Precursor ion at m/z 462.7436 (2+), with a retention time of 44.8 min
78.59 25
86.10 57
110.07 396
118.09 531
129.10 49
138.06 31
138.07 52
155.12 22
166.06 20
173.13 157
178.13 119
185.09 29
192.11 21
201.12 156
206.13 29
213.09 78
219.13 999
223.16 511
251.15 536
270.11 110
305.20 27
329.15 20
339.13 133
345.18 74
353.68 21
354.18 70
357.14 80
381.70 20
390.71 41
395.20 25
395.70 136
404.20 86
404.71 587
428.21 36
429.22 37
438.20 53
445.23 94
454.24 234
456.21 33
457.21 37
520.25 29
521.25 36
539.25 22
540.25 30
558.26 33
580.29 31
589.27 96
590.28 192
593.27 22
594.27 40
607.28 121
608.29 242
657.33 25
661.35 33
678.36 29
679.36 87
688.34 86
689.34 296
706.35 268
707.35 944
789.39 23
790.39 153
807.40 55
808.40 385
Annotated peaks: y1+ +V 118.09; y2+ +T 219.13; b2+ +HL 251.15; b5+ +PDG 520.25; b6+ +S 607.28; b7+ +V 706.35; b7++ 353.68; b8+ +T 807.40; b8++ 404.20; y2-H2O+ 201.12; b6-H2O+ 589.27; b7-H2O+ 688.34; b8-H2O+ 789.39; b8-H2O++ 395.20; a2+ 223.16; a7+ 678.36; internal PD-CO 185.09; internal PD 213.09; internal PDG 270.11; internal GSVT 345.18; internal PDGS 357.14; internal PDGSV 456.21; immonium L/I 86.10; immonium H 110.07
Ranking:
- HLPDGSVTV: very high
Calculated mass: 923.4712 Da
Precursor error: +1.5 ppm
Share of listed intensity explained: 49%
Backbone bonds with an ion: 5 of 8
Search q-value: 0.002
Source protein: Integrator complex subunit 11 (INTS11, Q5TA45)
Protein positions: 545-553
Species: Homo sapiens
Measured neutral mass: 923.473 Da
Stretches of unproven order: H1-L2, P3-G5

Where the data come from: Sample species: Homo sapiens. Sample conditions: run type: fraction series; strain: SK-N-MC expressing HLA-A*02:01; material: cells; health: Ewing sarcoma; treatment: interferon gamma; dose: 100 IU/mL; time: 24 h; extract: HLA class I peptides (bb7.2 immunoprecipitation); fraction: 4. Digestion protocol: none (no protease). For these measurements the instrument was Orbitrap Fusion and fragmentation was done by HCD.